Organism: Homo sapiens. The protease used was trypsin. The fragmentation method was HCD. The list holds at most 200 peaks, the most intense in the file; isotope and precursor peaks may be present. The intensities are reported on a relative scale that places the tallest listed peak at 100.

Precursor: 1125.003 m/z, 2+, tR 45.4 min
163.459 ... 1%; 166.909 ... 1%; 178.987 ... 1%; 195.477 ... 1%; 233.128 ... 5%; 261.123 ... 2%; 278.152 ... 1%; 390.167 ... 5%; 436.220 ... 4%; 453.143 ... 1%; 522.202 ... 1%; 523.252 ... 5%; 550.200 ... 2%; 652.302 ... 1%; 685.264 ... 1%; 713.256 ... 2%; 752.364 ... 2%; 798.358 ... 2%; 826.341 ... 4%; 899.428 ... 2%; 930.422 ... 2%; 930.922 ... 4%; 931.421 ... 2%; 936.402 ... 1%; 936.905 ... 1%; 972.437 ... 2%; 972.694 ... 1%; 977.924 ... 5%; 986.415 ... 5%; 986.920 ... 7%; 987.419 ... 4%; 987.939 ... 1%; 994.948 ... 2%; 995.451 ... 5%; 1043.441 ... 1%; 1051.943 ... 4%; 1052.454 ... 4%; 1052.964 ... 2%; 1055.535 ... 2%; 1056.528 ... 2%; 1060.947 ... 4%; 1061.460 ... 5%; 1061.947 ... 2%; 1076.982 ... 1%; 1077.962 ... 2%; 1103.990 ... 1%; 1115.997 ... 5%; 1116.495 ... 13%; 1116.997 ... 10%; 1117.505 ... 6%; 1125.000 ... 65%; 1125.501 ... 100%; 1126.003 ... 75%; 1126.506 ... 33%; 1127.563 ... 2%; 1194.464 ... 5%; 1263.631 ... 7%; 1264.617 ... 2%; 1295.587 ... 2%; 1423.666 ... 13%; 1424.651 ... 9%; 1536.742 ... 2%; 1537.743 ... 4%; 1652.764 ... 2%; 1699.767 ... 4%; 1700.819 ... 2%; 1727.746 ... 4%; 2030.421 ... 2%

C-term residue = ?
K, lysine.

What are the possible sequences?
PYEC(cam)YIC(cam)HARFTQSGTMK
Certainty: 99%

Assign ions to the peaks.
y(2) +MK at 278.152; y(4) +GT at 436.220; y(5) +S at 523.252; y(7) +TQ at 752.364; y(8) +F at 899.428; y(9) +R at 1055.535; y(11) +HA at 1263.631; y(12) +C(cam) at 1423.666; y(13) +I at 1536.742; y(15)^2 +C(cam)Y at 930.422; y(16)^2 +E at 994.948; b(2) +PY at 261.123; b(3) +E at 390.167; b(4) +C(cam) at 550.200; b(5) +Y at 713.256; b(6) +I at 826.341; b(9) +C(cam)HA at 1194.464; b(16)^2 at 986.415; b(17)^2 +M at 1051.943; b(16)-NH3^2 at 977.924; b(17)-NH3^2 at 1043.441; a(2) at 233.128; a(4) at 522.202; a(5) at 685.264; precursor-H2O^2 at 1115.997; precursor-NH3^2 at 1116.495; precursor^2 at 1125.000; YEC(cam) internal at 453.143; y(15)^2 iso1 at 930.922; y(15)^2 iso2 at 931.421; b(16)^2 iso1 at 986.920; b(16)^2 iso2 at 987.419; b(17)^2 iso1 at 1052.454; b(17)^2 iso2 at 1052.964; precursor-NH3^2 iso1 at 1116.997; precursor-NH3^2 iso2 at 1117.505; precursor^2 iso1 at 1125.501; precursor^2 iso2 at 1126.003; precursor^2 iso3 at 1126.506